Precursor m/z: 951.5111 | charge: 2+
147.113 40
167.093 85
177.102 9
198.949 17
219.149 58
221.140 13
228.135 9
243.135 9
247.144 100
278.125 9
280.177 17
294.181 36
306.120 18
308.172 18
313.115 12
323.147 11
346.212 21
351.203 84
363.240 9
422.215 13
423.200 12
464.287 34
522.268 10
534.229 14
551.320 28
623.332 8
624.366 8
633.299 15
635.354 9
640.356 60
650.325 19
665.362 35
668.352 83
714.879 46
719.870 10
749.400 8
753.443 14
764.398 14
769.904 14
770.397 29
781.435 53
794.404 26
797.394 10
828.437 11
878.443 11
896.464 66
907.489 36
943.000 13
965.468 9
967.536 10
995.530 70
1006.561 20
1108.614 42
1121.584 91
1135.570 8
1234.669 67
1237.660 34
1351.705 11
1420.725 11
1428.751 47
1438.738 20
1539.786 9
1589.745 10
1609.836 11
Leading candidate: VFVQH(+57.02)IDVLENSLGFK
Confidence in the match: strong
Modified residues: carbamidomethylation on H5 | Chemical formula: C88H136N22O25 | Theoretical neutral mass: 1901.0047 Da | Mass error: +1.5 ppm | Explained intensity: 81%
Matched peaks: 147.113 (y1), 294.181 (y2), 351.203 (y3), 464.287 (y4), 551.320 (y5), 665.362 (y6), 794.404 (y7), 907.489 (y8), 1006.561 (y9), 1121.584 (y10), 1234.669 (y11), 1428.751 (y12), 714.879 (y12++), 828.437 (y14++), 247.144 (b2), 346.212 (b3), 668.352 (b5), 781.435 (b6), 896.464 (b7), 995.530 (b8), 1108.614 (b9), 1237.660 (b10), 1351.705 (b11), 1438.738 (b12), 719.870 (b12++), 1539.786 (y13-NH3), 769.904 (y13-H2O++), 770.397 (y13-NH3++), 1420.725 (b12-H2O), 219.149 (a2), 640.356 (a5), 753.443 (a6), 967.536 (a8), 943.000 (parent-NH3++), 228.135 (internal VQ), 243.135 (internal LE), 280.177 (internal H(+57.02)I-CO), 308.172 (internal H(+57.02)I), 323.147 (internal QH(+57.02)), 422.215 (internal VQH(+57.02)), 423.200 (internal H(+57.02)ID), 522.268 (internal H(+57.02)IDV)

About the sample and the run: The specimen is from Rattus norvegicus. Recorded for this sample: method: nanoLC-MS/MS, data-dependent acquisition, label-free. Cleaved with trypsin.